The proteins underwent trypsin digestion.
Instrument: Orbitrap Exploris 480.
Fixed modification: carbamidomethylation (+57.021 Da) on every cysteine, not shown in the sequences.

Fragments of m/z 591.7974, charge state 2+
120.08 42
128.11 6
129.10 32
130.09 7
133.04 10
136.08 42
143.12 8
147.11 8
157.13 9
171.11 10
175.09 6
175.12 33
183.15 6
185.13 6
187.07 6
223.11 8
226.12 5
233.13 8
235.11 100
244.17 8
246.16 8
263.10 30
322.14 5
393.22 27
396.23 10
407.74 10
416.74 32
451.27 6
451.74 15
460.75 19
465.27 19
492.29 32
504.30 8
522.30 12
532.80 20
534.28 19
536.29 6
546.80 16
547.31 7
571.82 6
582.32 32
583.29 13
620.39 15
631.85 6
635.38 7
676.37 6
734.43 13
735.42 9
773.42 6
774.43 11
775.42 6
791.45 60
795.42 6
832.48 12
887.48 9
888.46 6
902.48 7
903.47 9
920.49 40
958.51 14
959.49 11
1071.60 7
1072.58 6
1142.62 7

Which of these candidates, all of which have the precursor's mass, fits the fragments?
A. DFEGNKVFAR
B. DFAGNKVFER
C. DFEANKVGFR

Option A, DFEGNKVFAR.

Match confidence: confident, 99%
Annotation:
175.12	y1
246.16	y2
393.22	y3
492.29	y4
620.39	y5
734.43	y6
791.45	y7
396.23	y7(2+)
920.49	y8
460.75	y8(2+)
534.28	y9(2+)
263.10	b2
774.43	y7-17
902.48	y8-18
903.47	y8-17
451.74	y8-18(2+)
235.11	a2
583.29	p-17(2+)
187.07	EG internal
120.08	imm(F)